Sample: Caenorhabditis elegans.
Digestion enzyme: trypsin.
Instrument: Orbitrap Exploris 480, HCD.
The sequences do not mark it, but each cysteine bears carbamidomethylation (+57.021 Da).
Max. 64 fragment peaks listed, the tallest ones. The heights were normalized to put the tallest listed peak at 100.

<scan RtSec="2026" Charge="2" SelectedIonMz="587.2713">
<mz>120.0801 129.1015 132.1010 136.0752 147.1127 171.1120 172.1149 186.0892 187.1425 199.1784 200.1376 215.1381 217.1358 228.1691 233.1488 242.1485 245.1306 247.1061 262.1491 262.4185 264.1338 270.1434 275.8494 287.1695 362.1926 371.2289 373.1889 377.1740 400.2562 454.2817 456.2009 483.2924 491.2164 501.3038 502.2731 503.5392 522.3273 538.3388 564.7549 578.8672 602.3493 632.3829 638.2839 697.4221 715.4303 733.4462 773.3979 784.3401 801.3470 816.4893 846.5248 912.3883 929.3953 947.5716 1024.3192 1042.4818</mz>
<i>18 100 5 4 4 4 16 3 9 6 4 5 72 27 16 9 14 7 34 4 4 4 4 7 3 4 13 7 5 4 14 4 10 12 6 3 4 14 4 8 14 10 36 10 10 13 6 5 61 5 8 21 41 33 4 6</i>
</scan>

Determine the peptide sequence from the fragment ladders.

For the precursor at m/z 587.2713 in charge state 2+, the neutral mass is 1172.528 Da.

In the y series, reading runs from the C-terminus and begins at water plus a proton (19.018):
y2 262.1491: +243.1313 = possibly D + K, or R + S
y3 377.1740: +115.0249 = D
y4 491.2164: +114.0424 = N
y5 638.2839: +147.0675 = F
y6 801.3470: +163.0631 = Y
y7 929.3953: +128.0483 = Q
y8 1042.4818: +113.0865 = L/I
The whole peptide (MH+) lies 131.05 above the last y ion, matching M

Stepping through the b ions from the N-terminus, beginning from a proton (1.007):
b2 245.1306: +244.1233 = possibly F + P, or L/I + M
b3 373.1889: +128.0583 = Q
b 912.3883: +539.1994 = an unresolved gap
Between the last b ion and the whole peptide (MH+ - H2O): 243.14 = possibly D + K, or R + S

Combined: MLQYFND[243.1313 Da]. These steps give only the mass of each gap. Read L as L or I.

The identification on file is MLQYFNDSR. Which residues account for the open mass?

243.1313 Da is SR, whose residues add up to 243.133.
Whole peptide: calculated 1172.528 Da, measured 1172.528.

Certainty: 99%
Peak annotations: Imm-F (120.0801), Imm-Y (136.0752), a2+ (217.1358), internal LQ (242.1485), b2+ (245.1306), y2+ (262.1491), b3+ (373.1889), y3+ (377.1740), y7-H2O++ (456.2009), y4+ (491.2164), y5+ (638.2839), y6+ (801.3470), b7+ (912.3883), y7+ (929.3953), y8+ (1042.4818)